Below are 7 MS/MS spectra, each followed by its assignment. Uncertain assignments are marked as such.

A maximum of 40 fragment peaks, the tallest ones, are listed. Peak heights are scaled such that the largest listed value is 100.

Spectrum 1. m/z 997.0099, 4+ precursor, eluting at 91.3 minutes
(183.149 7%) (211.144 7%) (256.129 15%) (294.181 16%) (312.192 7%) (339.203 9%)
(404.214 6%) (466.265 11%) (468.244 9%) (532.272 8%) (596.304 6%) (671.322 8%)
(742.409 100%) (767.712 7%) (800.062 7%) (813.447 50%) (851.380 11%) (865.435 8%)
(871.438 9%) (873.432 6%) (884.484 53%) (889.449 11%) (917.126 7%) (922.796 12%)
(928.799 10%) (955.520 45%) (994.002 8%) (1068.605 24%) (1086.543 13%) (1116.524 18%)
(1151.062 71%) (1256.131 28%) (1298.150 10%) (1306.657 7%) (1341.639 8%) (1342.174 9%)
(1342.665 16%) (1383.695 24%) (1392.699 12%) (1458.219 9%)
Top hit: YTANMRNPPAPQPAVHIQGQEPLTATMLAAAPLQEQK selected as M+2
P(correct): 99%
Explained intensity: 91% | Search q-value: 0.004 | Protein's organism: Trichoplusia ni
Peak labels:
(183.149 7%) [int PL-CO] (211.144 7%) [int PL] (256.129 15%) [unknown] (294.181 16%) [int PLT-H2O] (312.192 7%) [int PLT] (339.203 9%) [int PLQ]
(404.214 6%) [y3] (466.265 11%) [unknown] (468.244 9%) [int QEPL] (532.272 8%) [y4] (596.304 6%) [int PLQEQ] (671.322 8%) [b12 2+]
(742.409 100%) [y6] (767.712 7%) [b21 3+] (800.062 7%) [b22 3+] (813.447 50%) [y7] (851.380 11%) [b7] (865.435 8%) [unknown]
(871.438 9%) [b24 3+] (873.432 6%) [b16 2+] (884.484 53%) [y8] (889.449 11%) [unknown] (917.126 7%) [unknown] (922.796 12%) [unknown]
(928.799 10%) [b26 3+] (955.520 45%) [y9] (994.002 8%) [b18 2+] (1068.605 24%) [y10] (1086.543 13%) [b20 2+] (1116.524 18%) [b10]
(1151.062 71%) [b21 2+] (1256.131 28%) [b23 2+] (1298.150 10%) [b24-NH3 2+] (1306.657 7%) [b24 2+] (1341.639 8%) [b12] (1342.174 9%) [b25 2+]
(1342.665 16%) [b25 2+ iso1] (1383.695 24%) [b26-H2O 2+] (1392.699 12%) [b26 2+] (1458.219 9%) [b27 2+]

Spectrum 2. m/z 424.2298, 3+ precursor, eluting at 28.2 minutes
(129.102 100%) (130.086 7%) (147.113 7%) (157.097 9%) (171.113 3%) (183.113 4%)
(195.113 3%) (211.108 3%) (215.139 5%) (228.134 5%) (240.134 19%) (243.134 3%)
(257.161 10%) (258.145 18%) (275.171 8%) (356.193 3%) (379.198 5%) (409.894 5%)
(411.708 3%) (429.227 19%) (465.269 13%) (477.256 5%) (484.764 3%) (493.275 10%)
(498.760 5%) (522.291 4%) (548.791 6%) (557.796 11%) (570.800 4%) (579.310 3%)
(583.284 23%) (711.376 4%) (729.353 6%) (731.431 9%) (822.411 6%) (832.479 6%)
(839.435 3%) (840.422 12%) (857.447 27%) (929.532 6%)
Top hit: (+43.01)-IEKPDRVDQK
P(correct): 90%
Mass error: -0.1 ppm | Explained intensity: 69% | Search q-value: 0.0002 | Protein's organism: Trichoplusia ni
Peak labels:
(129.102 100%) [a1] (130.086 7%) [y1-NH3] (147.113 7%) [y1] (157.097 9%) [b1] (171.113 3%) [unknown] (183.113 4%) [unknown]
(195.113 3%) [unknown] (211.108 3%) [unknown] (215.139 5%) [unknown] (228.134 5%) [unknown] (240.134 19%) [unknown] (243.134 3%) [unknown]
(257.161 10%) [y2-H2O] (258.145 18%) [a2] (275.171 8%) [y2] (356.193 3%) [unknown] (379.198 5%) [unknown] (409.894 5%) [unknown]
(411.708 3%) [unknown] (429.227 19%) [y7 2+] (465.269 13%) [unknown] (477.256 5%) [unknown] (484.764 3%) [y8-NH3 2+] (493.275 10%) [y8 2+]
(498.760 5%) [b8 2+] (522.291 4%) [unknown] (548.791 6%) [y9-H2O 2+] (557.796 11%) [y9 2+] (570.800 4%) [unknown] (579.310 3%) [unknown]
(583.284 23%) [int PDRVD] (711.376 4%) [unknown] (729.353 6%) [unknown] (731.431 9%) [unknown] (822.411 6%) [unknown] (832.479 6%) [unknown]
(839.435 3%) [y7-H2O] (840.422 12%) [y7-NH3] (857.447 27%) [y7] (929.532 6%) [unknown]

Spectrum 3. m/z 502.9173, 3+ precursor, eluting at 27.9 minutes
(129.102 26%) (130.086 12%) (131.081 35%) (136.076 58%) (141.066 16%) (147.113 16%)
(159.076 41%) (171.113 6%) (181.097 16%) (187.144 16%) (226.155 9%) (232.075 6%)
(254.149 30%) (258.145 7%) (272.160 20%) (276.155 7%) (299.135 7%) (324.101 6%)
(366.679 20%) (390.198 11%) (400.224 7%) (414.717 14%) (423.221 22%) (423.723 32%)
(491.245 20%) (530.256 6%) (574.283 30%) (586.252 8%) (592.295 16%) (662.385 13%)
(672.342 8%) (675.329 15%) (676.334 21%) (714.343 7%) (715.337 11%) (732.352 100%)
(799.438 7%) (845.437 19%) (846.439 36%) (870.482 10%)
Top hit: YC(+57.02)AEIAHGVSSK(+57.02)K
P(correct): 65%
Peak labels:
(129.102 26%) [y1-H2O] (130.086 12%) [y1-NH3] (131.081 35%) [unknown] (136.076 58%) [Imm-Y] (141.066 16%) [unknown] (147.113 16%) [y1]
(159.076 41%) [unknown] (171.113 6%) [unknown] (181.097 16%) [unknown] (187.144 16%) [unknown] (226.155 9%) [unknown] (232.075 6%) [unknown]
(254.149 30%) [unknown] (258.145 7%) [unknown] (272.160 20%) [unknown] (276.155 7%) [unknown] (299.135 7%) [unknown] (324.101 6%) [b2]
(366.679 20%) [unknown] (390.198 11%) [unknown] (400.224 7%) [y7 2+] (414.717 14%) [unknown] (423.221 22%) [unknown] (423.723 32%) [unknown]
(491.245 20%) [unknown] (530.256 6%) [unknown] (574.283 30%) [unknown] (586.252 8%) [unknown] (592.295 16%) [unknown] (662.385 13%) [y6]
(672.342 8%) [y12 2+] (675.329 15%) [unknown] (676.334 21%) [unknown] (714.343 7%) [unknown] (715.337 11%) [unknown] (732.352 100%) [unknown]
(799.438 7%) [y7] (845.437 19%) [unknown] (846.439 36%) [unknown] (870.482 10%) [y8]

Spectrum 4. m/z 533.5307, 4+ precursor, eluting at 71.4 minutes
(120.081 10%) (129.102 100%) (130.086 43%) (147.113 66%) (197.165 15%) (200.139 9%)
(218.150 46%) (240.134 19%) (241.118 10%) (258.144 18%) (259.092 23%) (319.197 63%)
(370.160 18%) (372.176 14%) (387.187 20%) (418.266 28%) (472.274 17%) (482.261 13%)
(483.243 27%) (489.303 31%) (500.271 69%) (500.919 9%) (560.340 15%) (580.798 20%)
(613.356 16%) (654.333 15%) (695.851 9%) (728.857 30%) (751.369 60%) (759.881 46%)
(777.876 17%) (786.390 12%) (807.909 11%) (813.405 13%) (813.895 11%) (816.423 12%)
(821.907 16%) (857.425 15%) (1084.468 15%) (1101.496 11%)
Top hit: KEELLQT(-18.01)FAREDEAAVTAK
P(correct): 90%
Mass error: -0.9 ppm | Explained intensity: 90% | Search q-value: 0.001 | Protein's organism: Trichoplusia ni
Peak labels:
(120.081 10%) [Imm-F] (129.102 100%) [y1-H2O] (130.086 43%) [y1-NH3] (147.113 66%) [y1] (197.165 15%) [unknown] (200.139 9%) [y2-H2O]
(218.150 46%) [y2] (240.134 19%) [b2-H2O] (241.118 10%) [b2-NH3] (258.144 18%) [b2] (259.092 23%) [int EE] (319.197 63%) [y3]
(370.160 18%) [b3-NH3] (372.176 14%) [int EEL] (387.187 20%) [b3] (418.266 28%) [y4] (472.274 17%) [y5-NH3] (482.261 13%) [b4-H2O]
(483.243 27%) [b4-NH3] (489.303 31%) [y5] (500.271 69%) [b4] (500.919 9%) [unknown] (560.340 15%) [y6] (580.798 20%) [y11 2+]
(613.356 16%) [b5] (654.333 15%) [y12 2+] (695.851 9%) [y13 2+] (728.857 30%) [unknown] (751.369 60%) [y14-NH3 2+] (759.881 46%) [y14 2+]
(777.876 17%) [b13-NH3 2+] (786.390 12%) [b13 2+] (807.909 11%) [y15-NH3 2+] (813.405 13%) [unknown] (813.895 11%) [unknown] (816.423 12%) [y15 2+]
(821.907 16%) [b14 2+] (857.425 15%) [b15 2+] (1084.468 15%) [unknown] (1101.496 11%) [unknown]

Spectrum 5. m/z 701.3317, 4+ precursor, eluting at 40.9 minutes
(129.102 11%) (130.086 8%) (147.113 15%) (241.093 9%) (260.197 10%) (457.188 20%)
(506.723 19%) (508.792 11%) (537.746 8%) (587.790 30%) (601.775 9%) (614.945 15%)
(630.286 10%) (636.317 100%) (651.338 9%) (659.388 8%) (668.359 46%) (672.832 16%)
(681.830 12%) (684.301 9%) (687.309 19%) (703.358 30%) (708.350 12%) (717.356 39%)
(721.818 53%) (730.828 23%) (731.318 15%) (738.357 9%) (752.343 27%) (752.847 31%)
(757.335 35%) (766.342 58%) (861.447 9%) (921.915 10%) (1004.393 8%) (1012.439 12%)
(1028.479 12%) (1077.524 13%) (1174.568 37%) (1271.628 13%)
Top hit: TRGRQS(+79.97)PPGGQGGGSAPPSESDYHVIK
P(correct): 90%
Competing matches: T(+79.97)RGRQSPPGGQGGGSAPPSESDYHVIK, probability 5%
These differ only in where the modification sits.
Mass error: +3.4 ppm | Explained intensity: 68% | Protein's organism: Trichoplusia ni
Peak labels for the first candidate:
(129.102 11%) [y1-H2O] (130.086 8%) [y1-NH3] (147.113 15%) [y1] (241.093 9%) [unknown] (260.197 10%) [y2] (457.188 20%) [unknown]
(506.723 19%) [unknown] (508.792 11%) [unknown] (537.746 8%) [b10 2+] (587.790 30%) [y10 2+] (601.775 9%) [b11 2+] (614.945 15%) [unknown]
(630.286 10%) [b12 2+] (636.317 100%) [y11 2+] (651.338 9%) [unknown] (659.388 8%) [y5] (668.359 46%) [b6-H3PO4] (672.832 16%) [unknown]
(681.830 12%) [b15-H3PO4 2+] (684.301 9%) [unknown] (687.309 19%) [b14 2+] (703.358 30%) [unknown] (708.350 12%) [unknown] (717.356 39%) [b16-H3PO4 2+]
(721.818 53%) [b15-H2O 2+] (730.828 23%) [b15 2+] (731.318 15%) [unknown] (738.357 9%) [unknown] (752.343 27%) [unknown] (752.847 31%) [unknown]
(757.335 35%) [b16-H2O 2+] (766.342 58%) [b6] (861.447 9%) [y7] (921.915 10%) [unknown] (1004.393 8%) [unknown] (1012.439 12%) [unknown]
(1028.479 12%) [unknown] (1077.524 13%) [y9] (1174.568 37%) [y10] (1271.628 13%) [y11]

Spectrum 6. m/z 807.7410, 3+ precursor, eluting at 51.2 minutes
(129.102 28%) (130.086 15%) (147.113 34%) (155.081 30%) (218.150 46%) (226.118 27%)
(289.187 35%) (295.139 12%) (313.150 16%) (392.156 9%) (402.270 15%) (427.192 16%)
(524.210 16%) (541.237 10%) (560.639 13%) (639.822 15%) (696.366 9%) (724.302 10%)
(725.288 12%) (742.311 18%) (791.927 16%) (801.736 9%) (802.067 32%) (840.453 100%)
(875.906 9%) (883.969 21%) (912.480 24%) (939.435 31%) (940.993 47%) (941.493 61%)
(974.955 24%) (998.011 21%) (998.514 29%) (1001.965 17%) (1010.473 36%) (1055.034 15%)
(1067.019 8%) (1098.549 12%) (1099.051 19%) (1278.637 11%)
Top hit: PGASNNGGSPPC(+57.02)VVRGGAGGAGAALAAK
P(correct): 99%
Mass error: +1.4 ppm | Explained intensity: 93% | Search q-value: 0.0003 | Protein's organism: Trichoplusia ni
Peak labels:
(129.102 28%) [y1-H2O] (130.086 15%) [y1-NH3] (147.113 34%) [y1] (155.081 30%) [b2] (218.150 46%) [y2] (226.118 27%) [b3]
(289.187 35%) [y3] (295.139 12%) [b4-H2O] (313.150 16%) [b4] (392.156 9%) [unknown] (402.270 15%) [y4] (427.192 16%) [b5]
(524.210 16%) [b6-NH3] (541.237 10%) [b6] (560.639 13%) [unknown] (639.822 15%) [unknown] (696.366 9%) [unknown] (724.302 10%) [b9-H2O]
(725.288 12%) [b9-NH3] (742.311 18%) [b9] (791.927 16%) [y18 2+] (801.736 9%) [parent-H2O 3+] (802.067 32%) [parent-NH3 3+] (840.453 100%) [y19 2+]
(875.906 9%) [unknown] (883.969 21%) [y20 2+] (912.480 24%) [y21 2+] (939.435 31%) [b22 2+] (940.993 47%) [y22 2+] (941.493 61%) [y22 2+ iso1]
(974.955 24%) [b23 2+] (998.011 21%) [y23 2+] (998.514 29%) [y23 2+ iso1] (1001.965 17%) [b24-NH3 2+] (1010.473 36%) [b24 2+] (1055.034 15%) [y24 2+]
(1067.019 8%) [b25 2+] (1098.549 12%) [y25 2+] (1099.051 19%) [y25 2+ iso1] (1278.637 11%) [unknown]

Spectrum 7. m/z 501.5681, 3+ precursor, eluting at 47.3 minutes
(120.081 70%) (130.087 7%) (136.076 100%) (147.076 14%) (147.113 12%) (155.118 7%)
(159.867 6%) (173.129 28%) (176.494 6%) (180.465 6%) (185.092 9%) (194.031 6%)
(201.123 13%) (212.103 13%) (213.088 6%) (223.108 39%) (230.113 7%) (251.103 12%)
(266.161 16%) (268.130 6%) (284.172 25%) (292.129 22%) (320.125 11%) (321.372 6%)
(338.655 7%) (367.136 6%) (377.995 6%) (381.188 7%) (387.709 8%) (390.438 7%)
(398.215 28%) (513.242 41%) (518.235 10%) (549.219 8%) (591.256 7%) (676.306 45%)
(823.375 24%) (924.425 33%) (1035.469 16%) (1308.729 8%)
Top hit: LSSYQTFYN(+0.98)NHK
P(correct): 98%
Mass error: -0.9 ppm | Explained intensity: 80% | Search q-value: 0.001 | Protein's organism: Trichoplusia ni
Peak labels:
(120.081 70%) [Imm-F] (130.087 7%) [y1-NH3] (136.076 100%) [Imm-Y] (147.076 14%) [unknown] (147.113 12%) [y1] (155.118 7%) [unknown]
(159.867 6%) [unknown] (173.129 28%) [a2] (176.494 6%) [unknown] (180.465 6%) [unknown] (185.092 9%) [unknown] (194.031 6%) [unknown]
(201.123 13%) [b2] (212.103 13%) [int QT-H2O] (213.088 6%) [unknown] (223.108 39%) [int SY-CO] (230.113 7%) [int QT] (251.103 12%) [int SY]
(266.161 16%) [y2-H2O] (268.130 6%) [unknown] (284.172 25%) [y2] (292.129 22%) [int YQ] (320.125 11%) [unknown] (321.372 6%) [unknown]
(338.655 7%) [y5 2+] (367.136 6%) [int N(+0.98)NH] (377.995 6%) [unknown] (381.188 7%) [y3-NH3] (387.709 8%) [unknown] (390.438 7%) [unknown]
(398.215 28%) [y3] (513.242 41%) [y4] (518.235 10%) [y8-NH3 2+] (549.219 8%) [unknown] (591.256 7%) [unknown] (676.306 45%) [y5]
(823.375 24%) [y6] (924.425 33%) [y7] (1035.469 16%) [unknown] (1308.729 8%) [unknown]

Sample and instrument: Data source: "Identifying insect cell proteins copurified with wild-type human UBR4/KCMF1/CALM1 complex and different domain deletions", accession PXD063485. Sample organism: Trichoplusia ni. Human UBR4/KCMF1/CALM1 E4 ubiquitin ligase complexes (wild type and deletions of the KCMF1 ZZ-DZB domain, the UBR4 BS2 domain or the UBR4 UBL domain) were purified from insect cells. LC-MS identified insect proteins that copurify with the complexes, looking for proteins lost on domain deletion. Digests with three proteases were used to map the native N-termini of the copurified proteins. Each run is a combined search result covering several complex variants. Recorded for this sample: strain: High Five cells; material: purified recombinant human UBR4/KCMF1/CALM1 complex with copurified insect proteins; extract: HisTrap affinity and size-exclusion purification. Digestion of the proteins employed trypsin. Recorded with HCD fragmentation (instrument: Orbitrap Exploris 480).